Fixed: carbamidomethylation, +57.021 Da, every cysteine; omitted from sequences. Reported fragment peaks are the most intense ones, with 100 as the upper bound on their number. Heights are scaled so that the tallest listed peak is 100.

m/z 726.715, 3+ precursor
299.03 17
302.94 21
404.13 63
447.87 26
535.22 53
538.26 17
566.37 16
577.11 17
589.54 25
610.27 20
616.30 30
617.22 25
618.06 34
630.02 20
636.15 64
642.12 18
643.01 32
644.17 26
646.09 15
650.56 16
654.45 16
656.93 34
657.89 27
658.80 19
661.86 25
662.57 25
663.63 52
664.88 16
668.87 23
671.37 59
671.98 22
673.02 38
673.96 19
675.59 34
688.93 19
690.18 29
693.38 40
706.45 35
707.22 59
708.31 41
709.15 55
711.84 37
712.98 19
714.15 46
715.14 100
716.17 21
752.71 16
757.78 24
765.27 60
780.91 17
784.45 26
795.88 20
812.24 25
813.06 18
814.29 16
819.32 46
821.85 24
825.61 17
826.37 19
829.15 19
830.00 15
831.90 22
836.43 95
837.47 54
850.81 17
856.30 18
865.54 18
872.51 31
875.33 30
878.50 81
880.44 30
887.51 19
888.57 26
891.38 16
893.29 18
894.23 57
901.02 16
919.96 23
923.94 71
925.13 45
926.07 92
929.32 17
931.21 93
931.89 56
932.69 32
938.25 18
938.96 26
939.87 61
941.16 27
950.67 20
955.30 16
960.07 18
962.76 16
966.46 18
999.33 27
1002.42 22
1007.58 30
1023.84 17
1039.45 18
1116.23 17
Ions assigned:
404.13,y3
535.22,y4
636.15,y5
765.27,y6
893.29,y8
784.45,y14(2+)
891.38,y16(2+)
939.87,y17(2+)
299.03,b3
610.27,b6
643.01,b12(2+)
707.22,b14(2+)
821.85,b16(2+)
887.51,b17(2+)
875.33,y8-H2O
878.50,b17-H2O(2+)
671.37,y12(2+) or b13(2+)
836.43,b8 or y7
Leading candidate: IGQPTLLLYVDAGAETMTQR as its M+1 isotope
Est. probability: 90%
Theoretical neutral mass: 2176.1198 Da
Share of listed intensity explained: 25%
Bonds covered: 8 of 19

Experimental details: Proteins were cut into peptides with trypsin. The fragments were produced by CID. Fragment m/z values are accurate only to about 0.5.